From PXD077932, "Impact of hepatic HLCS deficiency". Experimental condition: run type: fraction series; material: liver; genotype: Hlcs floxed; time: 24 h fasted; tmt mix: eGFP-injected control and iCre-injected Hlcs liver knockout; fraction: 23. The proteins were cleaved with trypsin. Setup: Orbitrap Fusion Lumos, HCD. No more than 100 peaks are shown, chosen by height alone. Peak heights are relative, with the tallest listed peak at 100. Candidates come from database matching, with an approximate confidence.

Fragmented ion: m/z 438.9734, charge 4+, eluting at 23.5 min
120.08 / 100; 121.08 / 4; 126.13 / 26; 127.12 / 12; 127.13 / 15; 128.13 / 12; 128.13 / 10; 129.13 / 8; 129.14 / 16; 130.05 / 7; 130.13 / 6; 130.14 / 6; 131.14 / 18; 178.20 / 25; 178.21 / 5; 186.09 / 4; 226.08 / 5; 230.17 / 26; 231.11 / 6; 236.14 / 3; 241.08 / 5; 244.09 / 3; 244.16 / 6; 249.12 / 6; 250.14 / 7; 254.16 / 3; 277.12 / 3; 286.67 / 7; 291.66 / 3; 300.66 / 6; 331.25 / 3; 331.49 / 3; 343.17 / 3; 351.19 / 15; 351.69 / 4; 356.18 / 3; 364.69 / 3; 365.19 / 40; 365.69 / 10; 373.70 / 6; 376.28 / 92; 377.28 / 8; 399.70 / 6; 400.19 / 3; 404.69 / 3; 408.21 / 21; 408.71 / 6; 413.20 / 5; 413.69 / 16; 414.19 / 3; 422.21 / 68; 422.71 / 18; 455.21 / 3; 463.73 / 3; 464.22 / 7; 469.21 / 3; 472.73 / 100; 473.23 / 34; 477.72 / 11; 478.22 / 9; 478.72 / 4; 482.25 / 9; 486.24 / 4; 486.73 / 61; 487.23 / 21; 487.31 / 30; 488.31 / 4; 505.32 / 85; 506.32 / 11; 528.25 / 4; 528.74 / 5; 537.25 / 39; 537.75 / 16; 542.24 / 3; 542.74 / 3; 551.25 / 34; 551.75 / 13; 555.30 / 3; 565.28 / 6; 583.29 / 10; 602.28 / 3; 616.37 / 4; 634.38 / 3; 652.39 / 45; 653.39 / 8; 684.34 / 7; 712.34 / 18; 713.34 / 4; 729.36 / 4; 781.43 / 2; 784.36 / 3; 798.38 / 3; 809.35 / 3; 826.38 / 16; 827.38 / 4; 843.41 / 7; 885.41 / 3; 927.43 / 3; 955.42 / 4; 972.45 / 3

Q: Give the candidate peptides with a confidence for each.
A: RRGETENEEFEK(tmt)
Est. probability: 99%

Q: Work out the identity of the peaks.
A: imm(F) = 120.08, imm(F) iso1 = 121.08, tag reporter = 126.13, tag reporter = 127.12, tag reporter = 127.13, tag reporter = 128.13, tag reporter = 128.13, tag reporter = 129.13, tag reporter = 129.14, tag reporter = 130.13, tag reporter = 130.14, tag reporter = 131.14, internal EN-H2O = 226.08, tag ion = 230.17, internal EN = 244.09, y(2)-H2O 2+ = 244.16, internal EF-CO = 249.12, b(4) 2+ = 250.14, internal EF = 277.12, b(5)-H2O 2+ = 291.66, b(5) 2+ = 300.66, internal RGE = 343.17, b(6)-H2O 2+ = 356.18, b(6) 2+ = 365.19, b(6) 2+ iso1 = 365.69, y(1) = 376.28, y(1) iso1 = 377.28, b(7)-H2O 2+ = 413.20, b(7)-NH3 2+ = 413.69, b(7)-NH3 2+ iso1 = 414.19, b(7) 2+ = 422.21, b(7) 2+ iso1 = 422.71, b(8)-H2O 2+ = 477.72, b(8)-NH3 2+ = 478.22, b(8)-NH3 2+ iso1 = 478.72, b(4)-NH3 = 482.25, b(8) 2+ = 486.73, b(8) 2+ iso1 = 487.23, y(2)-H2O = 487.31, y(2)-H2O iso1 = 488.31, y(2) = 505.32, y(2) iso1 = 506.32, b(9)-H2O 2+ = 542.24, b(9)-NH3 2+ = 542.74, b(9) 2+ = 551.25, b(9) 2+ iso1 = 551.75, b(5)-NH3 = 583.29, y(3)-H2O = 634.38, y(3) = 652.39, y(3) iso1 = 653.39, b(6)-NH3 = 712.34, b(6)-NH3 iso1 = 713.34, b(6) = 729.36, y(4) = 781.43, b(7)-NH3 = 826.38, b(7)-NH3 iso1 = 827.38, b(7) = 843.41, b(8)-NH3 = 955.42, b(8) = 972.45